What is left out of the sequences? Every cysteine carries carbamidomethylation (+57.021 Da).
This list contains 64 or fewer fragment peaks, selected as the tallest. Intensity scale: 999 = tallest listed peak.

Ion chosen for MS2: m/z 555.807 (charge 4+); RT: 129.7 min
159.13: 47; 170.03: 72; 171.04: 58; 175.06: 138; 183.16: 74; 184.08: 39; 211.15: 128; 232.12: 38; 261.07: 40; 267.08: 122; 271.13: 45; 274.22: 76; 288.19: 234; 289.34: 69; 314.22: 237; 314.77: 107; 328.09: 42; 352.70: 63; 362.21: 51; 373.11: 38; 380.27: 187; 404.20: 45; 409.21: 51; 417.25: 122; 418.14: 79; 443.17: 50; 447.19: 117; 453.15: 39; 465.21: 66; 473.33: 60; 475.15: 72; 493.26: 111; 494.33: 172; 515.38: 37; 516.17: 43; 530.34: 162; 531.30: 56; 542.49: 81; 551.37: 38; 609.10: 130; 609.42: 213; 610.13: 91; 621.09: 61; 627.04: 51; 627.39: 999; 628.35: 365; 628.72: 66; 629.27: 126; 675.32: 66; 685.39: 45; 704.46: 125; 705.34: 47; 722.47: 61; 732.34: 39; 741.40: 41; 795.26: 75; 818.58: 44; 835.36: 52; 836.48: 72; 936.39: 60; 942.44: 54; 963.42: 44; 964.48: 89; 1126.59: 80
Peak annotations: 175.06 (y1 +R); 288.19 (y2 +I); 417.25 (y3 +E); 530.34 (y4 +L); 627.39 (y5 +P); 314.22 (y5²⁺); 1126.59 (y10); 267.08 (b2 +HE); 380.27 (b3 +I); 493.26 (b4 +I); 835.36 (b7 +QTL); 963.42 (b8 +Q); 271.13 (y2-NH3); 609.42 (y5-H2O); 836.48 (y7-NH3); 531.30 (y4 M+1); 628.35 (y5 M+1)
Top hit: HEIIQTLQMTDGLIPLEIR
Probability correct: 0.99
Alternatives: nothing close
Calculated mass: 2219.1984 Da | Explained intensity: 51% | Bonds covered: 11 of 18 | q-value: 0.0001 | Neutral mass: 2219.199 Da

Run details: Species sampled: Mus musculus. Digestion: trypsin. Low-resolution MS/MS; allow 0.5 m/z on fragment masses.